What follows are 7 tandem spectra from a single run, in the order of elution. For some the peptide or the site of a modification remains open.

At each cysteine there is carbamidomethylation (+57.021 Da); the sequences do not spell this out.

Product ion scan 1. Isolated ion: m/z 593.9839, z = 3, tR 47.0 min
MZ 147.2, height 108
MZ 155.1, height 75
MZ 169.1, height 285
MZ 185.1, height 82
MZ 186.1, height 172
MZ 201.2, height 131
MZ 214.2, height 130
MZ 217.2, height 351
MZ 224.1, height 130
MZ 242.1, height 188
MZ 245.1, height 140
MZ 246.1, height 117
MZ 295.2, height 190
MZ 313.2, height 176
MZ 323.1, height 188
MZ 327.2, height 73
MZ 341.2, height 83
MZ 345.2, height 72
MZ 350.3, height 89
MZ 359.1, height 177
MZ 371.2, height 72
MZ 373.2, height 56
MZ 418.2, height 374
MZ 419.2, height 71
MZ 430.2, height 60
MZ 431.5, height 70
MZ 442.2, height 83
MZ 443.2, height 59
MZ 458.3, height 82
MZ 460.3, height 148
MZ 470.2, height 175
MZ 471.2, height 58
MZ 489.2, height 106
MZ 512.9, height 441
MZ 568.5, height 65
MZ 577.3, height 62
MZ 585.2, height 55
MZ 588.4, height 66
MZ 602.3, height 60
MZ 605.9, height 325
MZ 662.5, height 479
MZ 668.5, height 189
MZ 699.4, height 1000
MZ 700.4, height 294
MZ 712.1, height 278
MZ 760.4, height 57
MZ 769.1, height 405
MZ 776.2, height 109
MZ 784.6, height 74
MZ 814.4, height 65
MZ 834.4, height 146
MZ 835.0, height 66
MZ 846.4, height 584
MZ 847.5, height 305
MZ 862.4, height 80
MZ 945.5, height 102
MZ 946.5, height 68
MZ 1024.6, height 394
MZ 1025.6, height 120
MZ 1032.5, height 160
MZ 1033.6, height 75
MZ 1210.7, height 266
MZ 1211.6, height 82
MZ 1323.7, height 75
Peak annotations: 147.2 y1, 699.4 y6, 350.3 y6++, 814.4 y7, 1024.6 y9, 512.9 y9++, 577.3 y10++, 1323.7 y12, 662.5 y12++, 442.2 y12+++, 712.1 y13++, 760.4 y14++, 834.4 y15++, 242.1 y2-H2O, 568.5 y10-H2O++, 341.2 b3-NH3, 418.2 b8-H2O++, 605.9 y11++ or b11++, 1210.7 y11 or b11, 700.4 y6 isotope, 1025.6 y9 isotope
What it could be: {"IM(+15.99)N(-17.03)VIGEPIDERGPIK": "favoured"}

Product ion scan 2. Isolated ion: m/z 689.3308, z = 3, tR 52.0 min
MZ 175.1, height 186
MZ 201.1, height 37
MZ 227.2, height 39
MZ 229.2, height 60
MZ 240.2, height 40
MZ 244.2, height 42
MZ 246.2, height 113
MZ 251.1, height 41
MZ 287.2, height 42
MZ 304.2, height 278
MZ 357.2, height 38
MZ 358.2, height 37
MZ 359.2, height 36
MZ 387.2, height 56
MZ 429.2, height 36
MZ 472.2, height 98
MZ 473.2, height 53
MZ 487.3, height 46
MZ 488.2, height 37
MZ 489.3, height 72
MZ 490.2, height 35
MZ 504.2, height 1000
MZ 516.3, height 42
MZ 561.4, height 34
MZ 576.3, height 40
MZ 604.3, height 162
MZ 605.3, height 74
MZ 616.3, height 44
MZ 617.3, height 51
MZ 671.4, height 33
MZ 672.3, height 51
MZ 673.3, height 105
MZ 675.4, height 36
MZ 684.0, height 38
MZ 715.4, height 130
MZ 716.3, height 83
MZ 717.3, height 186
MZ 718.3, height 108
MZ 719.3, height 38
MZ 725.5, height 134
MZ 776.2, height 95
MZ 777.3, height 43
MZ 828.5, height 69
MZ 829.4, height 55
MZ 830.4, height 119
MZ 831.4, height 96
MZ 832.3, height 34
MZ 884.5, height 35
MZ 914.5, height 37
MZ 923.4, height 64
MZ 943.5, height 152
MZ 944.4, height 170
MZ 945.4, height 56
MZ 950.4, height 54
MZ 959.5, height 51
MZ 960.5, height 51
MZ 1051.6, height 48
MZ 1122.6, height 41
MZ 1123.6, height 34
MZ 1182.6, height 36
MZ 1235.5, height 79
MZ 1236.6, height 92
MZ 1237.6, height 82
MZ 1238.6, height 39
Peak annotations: 175.1 y1, 246.2 y2, 489.3 y4, 604.3 y5, 717.3 y6, 830.4 y7, 959.5 y8, 1122.6 y9, 725.5 y12++, 357.2 b3, 616.3 b6, 715.4 b7, 828.5 b8, 943.5 b9, 1235.5 b11, 229.2 y2-NH3, 472.2 b4 or b9++, 605.3 y5 isotope, 718.3 y6 isotope, 1123.6 y9 isotope
What it could be: {"RAEDGSVIDYELIDQDAR selected as M+1": "probable"}

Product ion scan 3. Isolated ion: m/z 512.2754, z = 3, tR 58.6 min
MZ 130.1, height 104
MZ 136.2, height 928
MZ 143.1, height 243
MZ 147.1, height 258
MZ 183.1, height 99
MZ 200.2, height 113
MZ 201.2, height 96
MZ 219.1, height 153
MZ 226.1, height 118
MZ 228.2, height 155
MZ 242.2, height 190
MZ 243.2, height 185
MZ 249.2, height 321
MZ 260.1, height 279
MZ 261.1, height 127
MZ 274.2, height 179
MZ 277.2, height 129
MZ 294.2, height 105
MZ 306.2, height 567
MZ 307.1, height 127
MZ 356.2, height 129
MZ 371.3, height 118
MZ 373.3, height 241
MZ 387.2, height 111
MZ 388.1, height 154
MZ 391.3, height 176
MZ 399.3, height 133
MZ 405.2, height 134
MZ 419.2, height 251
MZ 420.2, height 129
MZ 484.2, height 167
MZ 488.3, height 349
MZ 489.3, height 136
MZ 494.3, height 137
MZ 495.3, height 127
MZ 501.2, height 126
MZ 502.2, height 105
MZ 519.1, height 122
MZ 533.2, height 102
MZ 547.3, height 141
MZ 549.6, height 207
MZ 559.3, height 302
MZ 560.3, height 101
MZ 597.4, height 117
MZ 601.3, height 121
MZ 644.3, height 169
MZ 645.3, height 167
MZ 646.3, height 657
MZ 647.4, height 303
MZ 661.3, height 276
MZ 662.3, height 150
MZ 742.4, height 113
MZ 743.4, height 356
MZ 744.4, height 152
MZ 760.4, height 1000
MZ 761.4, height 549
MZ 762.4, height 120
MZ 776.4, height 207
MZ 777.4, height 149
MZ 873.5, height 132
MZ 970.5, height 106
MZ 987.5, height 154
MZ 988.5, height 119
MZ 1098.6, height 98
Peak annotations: 147.1 y1, 260.1 y2, 373.3 y3, 488.3 y4, 559.3 y5, 646.3 y6, 760.4 y7, 873.5 y8, 143.1 b2, 306.2 b3, 419.2 b4, 547.3 b5, 388.1 b7++, 130.1 y1-NH3, 242.2 y2-H2O, 743.4 y7-NH3, 970.5 y9-H2O, 1098.6 y10-H2O, 644.3 b6-H2O, 136.2 Y immonium, 489.3 y4 isotope, 560.3 y5 isotope, 647.4 y6 isotope, 744.4 y7-NH3 isotope, 761.4 y7 isotope
What it could be: {"AAYLQN(+0.98)LNSADLLK": "uncertain", "AAYLQ(+0.98)NLNSADLLK": "outside chance"}

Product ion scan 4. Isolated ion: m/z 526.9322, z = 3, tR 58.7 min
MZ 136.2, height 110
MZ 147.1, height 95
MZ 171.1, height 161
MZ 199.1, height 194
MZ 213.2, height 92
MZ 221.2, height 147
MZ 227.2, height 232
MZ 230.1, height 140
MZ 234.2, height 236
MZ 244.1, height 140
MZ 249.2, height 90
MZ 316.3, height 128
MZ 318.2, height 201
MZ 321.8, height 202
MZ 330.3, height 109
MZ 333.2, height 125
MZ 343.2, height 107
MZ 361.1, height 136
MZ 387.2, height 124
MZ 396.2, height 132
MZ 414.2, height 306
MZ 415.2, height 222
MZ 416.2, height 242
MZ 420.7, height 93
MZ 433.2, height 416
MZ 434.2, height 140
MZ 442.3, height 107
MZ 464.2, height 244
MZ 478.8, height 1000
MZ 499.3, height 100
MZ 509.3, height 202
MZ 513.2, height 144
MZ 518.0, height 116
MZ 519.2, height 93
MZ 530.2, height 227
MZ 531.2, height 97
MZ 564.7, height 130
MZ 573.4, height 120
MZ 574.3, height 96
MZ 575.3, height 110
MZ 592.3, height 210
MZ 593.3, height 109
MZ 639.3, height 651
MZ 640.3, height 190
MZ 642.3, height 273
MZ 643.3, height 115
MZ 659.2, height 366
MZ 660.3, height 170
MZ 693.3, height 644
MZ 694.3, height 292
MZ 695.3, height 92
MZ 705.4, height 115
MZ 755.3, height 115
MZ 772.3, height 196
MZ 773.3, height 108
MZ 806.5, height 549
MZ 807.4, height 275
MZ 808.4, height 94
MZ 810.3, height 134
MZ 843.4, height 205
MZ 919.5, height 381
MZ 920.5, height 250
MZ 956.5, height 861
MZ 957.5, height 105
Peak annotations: 147.1 y1, 234.2 y2, 333.2 y3, 464.2 y4, 592.3 y5, 693.3 y6, 806.5 y7, 919.5 y8, 573.4 y10++, 659.2 y12++, 387.2 b8++, 575.3 y5-NH3, 244.1 b3-H2O, 513.2 b6-H2O, 321.8 b7-H2O++, 755.3 b8-H2O, 593.3 y5 isotope, 694.3 y6 isotope, 807.4 y7 isotope, 920.5 y8 isotope
What it could be: {"FGGGN(+0.98)PELLTQMVSK": "probable"}

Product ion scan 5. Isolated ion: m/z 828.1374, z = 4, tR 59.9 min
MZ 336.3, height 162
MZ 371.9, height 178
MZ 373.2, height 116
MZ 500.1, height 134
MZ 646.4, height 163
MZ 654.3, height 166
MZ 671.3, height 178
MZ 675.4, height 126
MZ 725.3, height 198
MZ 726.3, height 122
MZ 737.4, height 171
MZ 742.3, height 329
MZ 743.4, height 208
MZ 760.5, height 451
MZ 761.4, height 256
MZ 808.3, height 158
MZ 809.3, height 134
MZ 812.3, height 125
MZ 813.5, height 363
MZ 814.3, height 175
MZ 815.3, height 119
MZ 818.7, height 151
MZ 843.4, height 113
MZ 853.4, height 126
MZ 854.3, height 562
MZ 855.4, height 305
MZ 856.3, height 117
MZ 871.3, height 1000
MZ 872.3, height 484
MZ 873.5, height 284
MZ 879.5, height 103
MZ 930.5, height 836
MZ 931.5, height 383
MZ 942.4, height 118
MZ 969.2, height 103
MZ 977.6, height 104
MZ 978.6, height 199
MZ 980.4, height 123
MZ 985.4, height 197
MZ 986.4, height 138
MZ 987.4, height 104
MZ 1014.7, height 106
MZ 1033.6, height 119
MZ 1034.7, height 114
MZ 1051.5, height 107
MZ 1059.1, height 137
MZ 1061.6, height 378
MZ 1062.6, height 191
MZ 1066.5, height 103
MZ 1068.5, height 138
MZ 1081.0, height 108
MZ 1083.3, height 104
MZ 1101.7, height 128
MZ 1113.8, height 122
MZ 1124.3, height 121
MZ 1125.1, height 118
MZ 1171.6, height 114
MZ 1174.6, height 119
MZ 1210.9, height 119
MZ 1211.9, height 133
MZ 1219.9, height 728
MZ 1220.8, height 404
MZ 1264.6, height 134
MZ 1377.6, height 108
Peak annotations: 373.2 y3, 646.4 y6, 760.5 y7, 873.5 y8, 930.5 y9, 1061.6 y10, 1174.6 y11, 1113.8 y21++, 1219.9 y23++, 813.5 y23+++, 1068.5 b19++, 1125.1 b20++, 654.3 b5-H2O, 725.3 b6-H2O, 854.3 b7-H2O, 1066.5 b9-H2O, 761.4 y7 isotope, 855.4 b7-H2O isotope, 931.5 y9 isotope, 1062.6 y10 isotope
What it could be: {"QR(+0.98)EEQAEPDGTEEADKSAYLMGLNSADLLK": "uncertain", "QREEQAEPDGTEEADKSAYLMGLNSADLLK selected as M+1": "outside chance", "Q(+0.98)REEQAEPDGTEEADKSAYLMGLNSADLLK": "outside chance"}

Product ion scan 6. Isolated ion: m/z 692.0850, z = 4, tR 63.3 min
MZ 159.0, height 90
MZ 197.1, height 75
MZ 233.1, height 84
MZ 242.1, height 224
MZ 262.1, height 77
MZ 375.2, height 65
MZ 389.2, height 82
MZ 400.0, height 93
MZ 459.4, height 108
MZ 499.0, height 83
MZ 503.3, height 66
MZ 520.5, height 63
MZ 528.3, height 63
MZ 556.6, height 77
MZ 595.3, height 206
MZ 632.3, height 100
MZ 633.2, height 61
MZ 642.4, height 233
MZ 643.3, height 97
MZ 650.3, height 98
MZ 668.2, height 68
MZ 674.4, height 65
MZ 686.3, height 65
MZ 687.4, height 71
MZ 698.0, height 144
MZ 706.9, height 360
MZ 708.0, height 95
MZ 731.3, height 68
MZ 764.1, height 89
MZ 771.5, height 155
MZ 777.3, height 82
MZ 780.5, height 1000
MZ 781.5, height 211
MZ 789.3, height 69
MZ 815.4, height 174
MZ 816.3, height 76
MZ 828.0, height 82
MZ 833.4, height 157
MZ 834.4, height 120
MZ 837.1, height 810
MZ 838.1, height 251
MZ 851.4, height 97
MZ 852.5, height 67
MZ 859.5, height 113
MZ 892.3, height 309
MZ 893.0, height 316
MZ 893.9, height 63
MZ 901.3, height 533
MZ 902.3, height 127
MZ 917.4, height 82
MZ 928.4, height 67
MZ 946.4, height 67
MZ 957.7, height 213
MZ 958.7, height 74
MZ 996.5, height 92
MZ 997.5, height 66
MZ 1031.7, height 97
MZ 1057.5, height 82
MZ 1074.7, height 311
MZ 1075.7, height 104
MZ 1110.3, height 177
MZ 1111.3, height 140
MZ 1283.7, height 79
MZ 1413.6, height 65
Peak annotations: 262.1 y2, 375.2 y3, 503.3 y4, 632.3 y5, 731.3 y6, 859.5 y7, 996.5 y8, 499.0 y8++, 1283.7 y11, 642.4 y11++, 706.9 y12++, 780.5 y13++, 837.1 y14++, 901.3 y15++, 1031.7 y17++, 1074.7 y18++, 159.0 b2, 851.4 b9, 698.0 y12-H2O++, 771.5 y13-H2O++, 242.1 b3-H2O, 528.3 b6-H2O, 686.3 b8-H2O, 833.4 b9-H2O, 946.4 b10-H2O, 668.2 b13-H2O++, 828.0 b16++ or y14-H2O++, 852.5 b9 isotope, 997.5 y8 isotope
What it could be: {"GTTGTQASFLQ(+0.98)LFEGDDHKVEQLDK": "favoured", "GTTGTQASFLQLFEGDDHKVEQLDK selected as M+1": "outside chance"}

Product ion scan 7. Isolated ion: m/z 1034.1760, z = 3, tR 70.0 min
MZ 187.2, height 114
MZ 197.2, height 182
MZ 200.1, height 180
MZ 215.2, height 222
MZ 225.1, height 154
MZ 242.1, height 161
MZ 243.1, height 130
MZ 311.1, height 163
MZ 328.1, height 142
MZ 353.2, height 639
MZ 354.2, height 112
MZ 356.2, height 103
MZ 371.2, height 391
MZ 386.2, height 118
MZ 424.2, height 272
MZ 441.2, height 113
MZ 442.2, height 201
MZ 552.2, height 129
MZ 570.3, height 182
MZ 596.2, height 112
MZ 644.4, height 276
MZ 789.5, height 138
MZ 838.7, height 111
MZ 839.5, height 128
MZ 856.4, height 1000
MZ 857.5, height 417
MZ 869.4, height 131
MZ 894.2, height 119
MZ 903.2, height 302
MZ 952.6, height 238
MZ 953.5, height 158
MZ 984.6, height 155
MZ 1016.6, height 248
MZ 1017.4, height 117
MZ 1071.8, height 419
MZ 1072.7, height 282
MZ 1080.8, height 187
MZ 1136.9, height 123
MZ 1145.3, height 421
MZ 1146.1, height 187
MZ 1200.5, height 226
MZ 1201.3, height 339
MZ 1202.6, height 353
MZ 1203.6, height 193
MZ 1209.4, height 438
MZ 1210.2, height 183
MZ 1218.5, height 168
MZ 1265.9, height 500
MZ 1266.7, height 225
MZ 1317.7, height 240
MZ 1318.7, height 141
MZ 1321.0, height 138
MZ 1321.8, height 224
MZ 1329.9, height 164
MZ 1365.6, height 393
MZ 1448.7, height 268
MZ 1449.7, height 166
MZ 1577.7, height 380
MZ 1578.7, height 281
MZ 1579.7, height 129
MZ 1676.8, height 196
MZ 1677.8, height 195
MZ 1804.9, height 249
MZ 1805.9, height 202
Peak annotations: 644.4 y6, 856.4 y8, 984.6 y9, 1071.8 y10, 1202.6 y11, 1317.7 y12, 1448.7 y13, 1577.7 y14, 789.5 y14++, 1676.8 y15, 1804.9 y16, 903.2 y16++, 952.6 y17++, 1016.6 y18++, 1145.3 y20++, 1209.4 y21++, 1265.9 y22++, 1365.6 y24++, 371.2 b3, 442.2 b4, 570.3 b5, 225.1 b2-H2O, 353.2 b3-H2O, 424.2 b4-H2O, 552.2 b5-H2O, 215.2 a2, 857.5 y8 isotope, 1072.7 y10 isotope, 1203.6 y11 isotope, 1318.7 y12 isotope, 1449.7 y13 isotope, 1578.7 y14 isotope, 1677.8 y15 isotope, 1805.9 y16 isotope
What it could be: {"ELQAQLQEQ(+0.98)QVQVEMDMSKPDLTAALR": "uncertain", "ELQAQLQ(+0.98)EQQVQVEMDMSKPDLTAALR": "outside chance", "ELQAQLQEQQ(+0.98)VQVEMDMSKPDLTAALR": "outside chance", "ELQAQLQEQQVQ(+0.98)VEMDMSKPDLTAALR": "outside chance"}

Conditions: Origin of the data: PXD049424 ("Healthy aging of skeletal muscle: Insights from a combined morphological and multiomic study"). Species sampled: Homo sapiens. Label-free proteomic profiling of healthy human skeletal muscle biopsies from two groups, to describe molecular differences in muscle under physiological conditions. The proteomes of the two groups were compared as part of a combined morphological, transcriptomic and proteomic study. Conditions of this sample: material: skeletal muscle biopsy; clinical group: healthy (no neuromuscular disorder); extract: whole tissue protein lysate, tryptic digest. Digestion of the proteins employed trypsin. Instrument and fragmentation method: Orbitrap Fusion Lumos, HCD. Low-resolution MS/MS; allow 0.5 m/z on fragment masses.